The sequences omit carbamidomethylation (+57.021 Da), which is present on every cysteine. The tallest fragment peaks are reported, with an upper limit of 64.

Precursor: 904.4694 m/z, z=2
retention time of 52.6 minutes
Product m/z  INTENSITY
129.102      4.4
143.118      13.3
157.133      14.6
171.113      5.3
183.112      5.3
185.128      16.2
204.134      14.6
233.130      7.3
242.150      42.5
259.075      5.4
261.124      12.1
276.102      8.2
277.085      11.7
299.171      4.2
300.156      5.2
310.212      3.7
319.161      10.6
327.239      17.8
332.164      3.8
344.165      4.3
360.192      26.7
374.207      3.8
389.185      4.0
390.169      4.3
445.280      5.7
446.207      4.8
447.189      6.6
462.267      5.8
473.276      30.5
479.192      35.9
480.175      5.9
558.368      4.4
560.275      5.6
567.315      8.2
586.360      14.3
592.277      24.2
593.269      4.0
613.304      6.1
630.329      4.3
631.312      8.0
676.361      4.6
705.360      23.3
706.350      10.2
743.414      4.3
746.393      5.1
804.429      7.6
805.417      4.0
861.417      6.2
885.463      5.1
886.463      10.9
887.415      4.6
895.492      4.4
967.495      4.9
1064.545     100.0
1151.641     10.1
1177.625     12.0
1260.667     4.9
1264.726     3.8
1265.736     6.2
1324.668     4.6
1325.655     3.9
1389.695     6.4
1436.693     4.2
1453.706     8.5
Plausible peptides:
- ALGIQ[Deamidated]M[Oxidation]IPYVLICDGK, 0.98
Mods: deamidation on Q5 and oxidation on M6
Molecular formula: C81H134N18O24S2
Calculated monoisotopic mass: 1806.9260 Da
Matched intensity: 73%
Backbone bonds with an ion: 13 of 15
Neutral mass: 1806.924 Da
Labelled peaks: y1-H2O+ 129.102; int(LG-CO) 143.118; a2+ 157.133; int(LG) 171.113; b2+ 185.128; y2+ 204.134; int(PY-CO) 233.130; b3+ 242.150; int(PY) 261.124; int(Q[Deamidated]M[Oxidation]) 277.085; int(GIQ[Deamidated]) 300.156; y3+ 319.161; int(PYV) 360.192; int(IPY) 374.207; int(IQ[Deamidated]M[Oxidation]) 390.169; int(GIQ[Deamidated]M[Oxidation]) 447.189; int(IPYV) 473.276; y4+ 479.192; b6-CH4SO+ 567.315; int(PYVLI) 586.360; y5+ 592.277; b6-H2O+ 613.304; b6+ 631.312; y6+ 705.360; int(PYVLIC) 746.393; y7+ 804.429; y8+ 967.495; y9+ 1064.545; y10+ 1177.625; y11-CH4SO+ 1260.667; y11+ 1324.668; y12+ 1453.706

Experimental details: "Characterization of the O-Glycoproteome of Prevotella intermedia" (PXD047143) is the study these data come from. Sample species: Prevotella intermedia ATCC 25611 = DSM 20706. The sample: strain: ATCC 25611. Proteins were proteolysed with trypsin. Recorded on Orbitrap Fusion Lumos.